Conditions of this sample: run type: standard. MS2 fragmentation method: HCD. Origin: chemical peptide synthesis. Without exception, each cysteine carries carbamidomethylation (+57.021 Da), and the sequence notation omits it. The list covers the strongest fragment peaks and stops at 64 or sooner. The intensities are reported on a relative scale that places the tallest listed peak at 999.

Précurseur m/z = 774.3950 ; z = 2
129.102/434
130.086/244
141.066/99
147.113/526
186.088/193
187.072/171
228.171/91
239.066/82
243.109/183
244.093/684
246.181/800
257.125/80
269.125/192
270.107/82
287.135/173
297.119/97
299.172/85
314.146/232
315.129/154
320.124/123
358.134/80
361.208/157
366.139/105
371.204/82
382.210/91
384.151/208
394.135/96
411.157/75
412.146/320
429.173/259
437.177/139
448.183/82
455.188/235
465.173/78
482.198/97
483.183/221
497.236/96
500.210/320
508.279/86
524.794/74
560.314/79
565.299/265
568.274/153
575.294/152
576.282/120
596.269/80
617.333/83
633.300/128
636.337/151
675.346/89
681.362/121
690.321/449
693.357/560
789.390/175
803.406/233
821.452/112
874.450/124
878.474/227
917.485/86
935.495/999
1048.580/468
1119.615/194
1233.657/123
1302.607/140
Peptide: ADGANALGGKGAGFDVK 0.99
Calculated monoisotopic mass: 1546.7740 Da
Precursor mass error: +1.0 ppm
Explained intensity: 75%
Cleavages seen: 15 of 16
Interpreted peaks: y1-H2O 129.102, y1-NH3 130.086, y1 147.113, AN internal 186.088, b2 187.072, y2-H2O 228.171, GAN internal 243.109, b3 244.093, y2 246.181, ANA internal 257.125, a4 287.135, b4-H2O 297.119, NAL internal 299.172, GANA internal 314.146, b4 315.129, GFD internal 320.124, DGAN internal 358.134, y3 361.208, b5-NH3 412.146, b5 429.173, b6-H2O 482.198, b6-NH3 483.183, b6 500.210, y4 508.279, y11^2 524.794, y12^2 560.314, y5 565.299, b7-NH3 596.269, y13^2 617.333, y6 636.337, y7-H2O 675.346, y15^2 681.362, y7 693.357, y8 821.452, y9 878.474, y10-H2O 917.485, y10 935.495, y11 1048.580, y12 1119.615, y13 1233.657, b15 1302.607